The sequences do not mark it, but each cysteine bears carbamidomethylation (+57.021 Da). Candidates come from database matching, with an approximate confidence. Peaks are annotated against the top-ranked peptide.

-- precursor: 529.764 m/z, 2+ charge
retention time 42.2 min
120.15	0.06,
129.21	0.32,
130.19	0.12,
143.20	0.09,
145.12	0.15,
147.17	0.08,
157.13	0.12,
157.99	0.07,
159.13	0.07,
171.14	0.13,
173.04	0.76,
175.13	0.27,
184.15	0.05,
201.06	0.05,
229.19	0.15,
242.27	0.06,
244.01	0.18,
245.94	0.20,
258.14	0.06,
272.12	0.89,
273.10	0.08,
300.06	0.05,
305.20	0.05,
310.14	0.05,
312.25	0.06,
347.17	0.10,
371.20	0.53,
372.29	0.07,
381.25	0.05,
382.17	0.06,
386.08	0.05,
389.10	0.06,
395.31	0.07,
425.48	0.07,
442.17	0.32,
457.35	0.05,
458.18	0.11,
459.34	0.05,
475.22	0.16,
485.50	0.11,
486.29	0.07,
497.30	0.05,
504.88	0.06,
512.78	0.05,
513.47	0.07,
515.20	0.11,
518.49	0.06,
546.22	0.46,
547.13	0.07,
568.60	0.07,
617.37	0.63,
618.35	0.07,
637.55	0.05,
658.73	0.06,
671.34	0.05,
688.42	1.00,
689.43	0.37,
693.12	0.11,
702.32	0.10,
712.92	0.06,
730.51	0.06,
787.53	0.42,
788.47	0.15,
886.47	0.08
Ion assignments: 145.12 (a1), 157.13 (y1-18), 173.04 (b1), 175.13 (y1), 244.01 (a2), 272.12 (b2), 347.17 (y3), 371.20 (b3), 372.29 (b3 iso1), 442.17 (b4), 458.18 (y4-17), 475.22 (y4), 546.22 (y5), 547.13 (y5 iso1), 617.37 (y6), 618.35 (y6 iso1), 671.34 (y7-17), 688.42 (y7), 689.43 (y7 iso1), 787.53 (y8), 788.47 (y8 iso1), 886.47 (y9)
Suggested sequence: [Carbamyl]-EVVAAAQGDR
Chance of being right: 0.90
Molecular formula: C42H71N15O17; Share of listed intensity explained: 67%; Source protein: DUF2059 domain-containing protein (KEC54_11435, A0A2N9ATA8); Species: Methylorubrum extorquens; Measured neutral mass: 1057.513 Da; Order taken from the database: G8-D9

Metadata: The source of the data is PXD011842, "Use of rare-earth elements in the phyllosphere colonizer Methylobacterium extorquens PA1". The sample analysed here came from Methylorubrum extorquens PA1. Experimental condition: strain: PA1; material: bacterial cells. Digest: trypsin. The measurements used Orbitrap Fusion as the mass spectrometer and HCD for fragmentation. Low-resolution MS/MS; allow 0.5 m/z on fragment masses.